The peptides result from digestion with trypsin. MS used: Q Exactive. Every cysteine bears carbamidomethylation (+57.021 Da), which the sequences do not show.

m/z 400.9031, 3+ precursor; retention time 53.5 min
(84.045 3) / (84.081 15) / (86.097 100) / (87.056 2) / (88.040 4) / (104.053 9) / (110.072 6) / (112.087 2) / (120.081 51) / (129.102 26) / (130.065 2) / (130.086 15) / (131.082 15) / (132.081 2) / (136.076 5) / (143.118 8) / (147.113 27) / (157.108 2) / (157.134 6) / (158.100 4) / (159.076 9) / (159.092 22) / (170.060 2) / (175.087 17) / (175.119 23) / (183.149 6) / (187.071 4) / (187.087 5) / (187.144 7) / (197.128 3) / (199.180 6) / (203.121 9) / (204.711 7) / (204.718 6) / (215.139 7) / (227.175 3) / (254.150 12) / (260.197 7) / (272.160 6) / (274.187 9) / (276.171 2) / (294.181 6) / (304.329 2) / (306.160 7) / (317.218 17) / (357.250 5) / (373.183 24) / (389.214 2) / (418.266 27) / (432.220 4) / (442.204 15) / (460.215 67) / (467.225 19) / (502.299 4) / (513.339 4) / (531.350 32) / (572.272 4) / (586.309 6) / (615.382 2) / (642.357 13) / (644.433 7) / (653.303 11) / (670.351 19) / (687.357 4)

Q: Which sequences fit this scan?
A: RTDSPLLTGLK
Estimated confidence: 0.99

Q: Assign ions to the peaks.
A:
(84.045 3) [none] / (84.081 15) [K-NH3 immonium] / (86.097 100) [L/I immonium] / (87.056 2) [none] / (88.040 4) [D immonium] / (104.053 9) [none] / (110.072 6) [none] / (112.087 2) [R-NH3 immonium] / (120.081 51) [none] / (129.102 26) [y(1)-H2O] / (130.065 2) [none] / (130.086 15) [y(1)-NH3] / (131.082 15) [internal TG-CO] / (132.081 2) [none] / (136.076 5) [none] / (143.118 8) [none] / (147.113 27) [y(1)] / (157.108 2) [none] / (157.134 6) [none] / (158.100 4) [none] / (159.076 9) [internal TG] / (159.092 22) [none] / (170.060 2) [none] / (175.087 17) [none] / (175.119 23) [none] / (183.149 6) [none] / (187.071 4) [none] / (187.087 5) [none] / (187.144 7) [internal LT-CO] / (197.128 3) [internal LT-H2O] / (199.180 6) [internal LL-CO] / (203.121 9) [none] / (204.711 7) [none] / (204.718 6) [none] / (215.139 7) [internal LT] / (227.175 3) [internal LL] / (254.150 12) [internal LTG-H2O] / (260.197 7) [y(2)] / (272.160 6) [internal LTG] / (274.187 9) [none] / (276.171 2) [none] / (294.181 6) [none] / (304.329 2) [none] / (306.160 7) [none] / (317.218 17) [y(3)] / (357.250 5) [none] / (373.183 24) [b(3)] / (389.214 2) [none] / (418.266 27) [y(4)] / (432.220 4) [a(4)] / (442.204 15) [b(4)-H2O] / (460.215 67) [b(4)] / (467.225 19) [none] / (502.299 4) [none] / (513.339 4) [y(5)-H2O] / (531.350 32) [y(5)] / (572.272 4) [none] / (586.309 6) [none] / (615.382 2) [none] / (642.357 13) [a(6)] / (644.433 7) [y(6)] / (653.303 11) [none] / (670.351 19) [b(6)] / (687.357 4) [none]

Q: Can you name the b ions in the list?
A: b3, b4 and b6.